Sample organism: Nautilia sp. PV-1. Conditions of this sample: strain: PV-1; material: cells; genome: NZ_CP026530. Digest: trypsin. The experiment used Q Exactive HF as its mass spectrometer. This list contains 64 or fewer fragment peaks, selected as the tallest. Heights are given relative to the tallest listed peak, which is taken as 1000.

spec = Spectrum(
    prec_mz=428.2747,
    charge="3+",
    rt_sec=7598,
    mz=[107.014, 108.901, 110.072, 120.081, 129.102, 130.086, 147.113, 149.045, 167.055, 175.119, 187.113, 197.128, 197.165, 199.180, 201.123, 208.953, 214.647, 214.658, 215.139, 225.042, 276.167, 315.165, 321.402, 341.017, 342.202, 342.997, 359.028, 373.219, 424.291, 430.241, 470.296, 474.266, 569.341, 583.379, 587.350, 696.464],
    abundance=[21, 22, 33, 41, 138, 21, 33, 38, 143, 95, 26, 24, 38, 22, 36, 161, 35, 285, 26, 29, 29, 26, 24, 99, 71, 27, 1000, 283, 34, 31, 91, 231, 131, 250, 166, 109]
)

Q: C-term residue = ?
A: The residue is arginine (R).

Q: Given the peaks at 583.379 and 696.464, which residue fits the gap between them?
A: The separation is 113.085, consistent with leucine or isoleucine (L/I) at residue mass 113.084.

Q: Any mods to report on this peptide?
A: None.

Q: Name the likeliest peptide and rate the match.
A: KLIDILLTPTR (prob. 99%)

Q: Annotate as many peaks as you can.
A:
- y3, 373.219
- b5, 583.379
- y4, 474.266
- y5, 587.350
- y5-H2O, 569.341
- b6, 696.464
- y1, 175.119
- b4, 470.296
- int LID, 342.202
- y2, 276.167
- y3^2, 187.113

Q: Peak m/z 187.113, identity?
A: For m/z 187.113, the assignment is y3^2: the last 3 residues (PTR), charge 2+.